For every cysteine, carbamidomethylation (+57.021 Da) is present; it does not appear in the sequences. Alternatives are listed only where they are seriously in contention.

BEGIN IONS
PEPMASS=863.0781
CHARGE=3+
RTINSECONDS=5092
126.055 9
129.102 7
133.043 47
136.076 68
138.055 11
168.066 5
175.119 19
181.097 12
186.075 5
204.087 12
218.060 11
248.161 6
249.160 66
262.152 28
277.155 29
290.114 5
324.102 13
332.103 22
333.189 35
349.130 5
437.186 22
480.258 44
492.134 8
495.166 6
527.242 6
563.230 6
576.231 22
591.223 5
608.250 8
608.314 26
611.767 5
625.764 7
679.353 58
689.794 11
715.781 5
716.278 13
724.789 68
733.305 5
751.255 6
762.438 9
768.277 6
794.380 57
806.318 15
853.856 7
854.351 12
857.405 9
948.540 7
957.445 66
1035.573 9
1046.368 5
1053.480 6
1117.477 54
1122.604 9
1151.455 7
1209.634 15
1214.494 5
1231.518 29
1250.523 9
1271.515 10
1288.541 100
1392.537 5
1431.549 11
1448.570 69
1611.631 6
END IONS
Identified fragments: b9++ (576.23); y12 (1209.63); b11++ (689.79); y7 (762.44); y10 (1035.57); prec-NH3+++ (857.41); y11 (1122.60); b10 (1250.52); y9 (948.54); b10++ (625.76); y1-H2O (129.10); b9 (1151.46); y2 (248.16); b9-H3PO4++ (527.24); b9-H3PO4 (1053.48); b12++ (733.31)
Interpretation: VVHRDS[+79.9663]FDDVQSSSSVNSTLVTK
ID confidence: moderate

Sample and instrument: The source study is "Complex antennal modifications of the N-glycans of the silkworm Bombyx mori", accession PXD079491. Sampled organism(s): Bombyx mori. Recorded for this sample: extract: HILIC glycopeptide enrichment, trypsin in-solution digest. For digestion, trypsin was used. Mass spectrometer: Q Exactive HF. Fragmentation method: HCD.